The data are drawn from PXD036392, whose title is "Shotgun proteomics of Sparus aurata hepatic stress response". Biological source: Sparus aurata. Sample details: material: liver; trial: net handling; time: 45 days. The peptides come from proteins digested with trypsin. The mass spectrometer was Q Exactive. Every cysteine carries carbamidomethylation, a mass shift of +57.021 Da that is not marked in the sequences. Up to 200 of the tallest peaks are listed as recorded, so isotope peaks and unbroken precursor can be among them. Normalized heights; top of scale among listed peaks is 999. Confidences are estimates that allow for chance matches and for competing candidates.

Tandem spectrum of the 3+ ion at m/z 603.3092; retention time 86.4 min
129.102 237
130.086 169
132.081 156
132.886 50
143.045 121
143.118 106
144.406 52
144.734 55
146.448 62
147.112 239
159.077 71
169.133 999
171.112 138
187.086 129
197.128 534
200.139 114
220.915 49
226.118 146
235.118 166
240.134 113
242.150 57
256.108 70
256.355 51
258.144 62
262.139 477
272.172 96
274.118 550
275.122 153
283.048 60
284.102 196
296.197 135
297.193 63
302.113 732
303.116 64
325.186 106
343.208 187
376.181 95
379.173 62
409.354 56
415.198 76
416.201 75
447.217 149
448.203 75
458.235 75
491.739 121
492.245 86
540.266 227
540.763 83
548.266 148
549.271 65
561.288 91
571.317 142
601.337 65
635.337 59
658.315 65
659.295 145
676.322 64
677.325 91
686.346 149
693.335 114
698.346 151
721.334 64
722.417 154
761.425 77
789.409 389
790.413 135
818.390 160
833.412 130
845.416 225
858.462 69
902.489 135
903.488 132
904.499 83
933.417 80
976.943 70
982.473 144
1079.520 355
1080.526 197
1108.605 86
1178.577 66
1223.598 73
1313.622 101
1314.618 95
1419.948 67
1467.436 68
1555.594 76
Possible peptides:
- GAPVVASFPHFHLADDK, very strong
Calculated mass: 1806.9053 Da; Mass error: +0.2 ppm; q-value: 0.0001; Protein: Lysosome membrane protein 2-like (LOC115592573, A0A671V3F1); Protein's organism: Sparus aurata; Order not shown by the fragments: G1-P3, V5-A6, S7-F8, A14-D15
Fragment ions:
262.139 → y2
1079.520 → y9
147.112 → y1
129.102 → y1-H2O
540.266 → y9²⁺
845.416 → y7
1080.526 → y9 isotope
130.086 → y1-NH3
698.346 → y6
226.118 → b3
982.473 → y8
296.197 → internal PVV
491.739 → y8²⁺
240.134 → internal VAS-H2O
325.186 → b4
1313.622 → y11
1314.618 → y11 isotope
561.288 → y5
492.245 → y8²⁺ isotope
540.763 → y9²⁺ isotope
448.203 → y4
601.337 → internal PVVASF
297.193 → a4
258.144 → internal VAS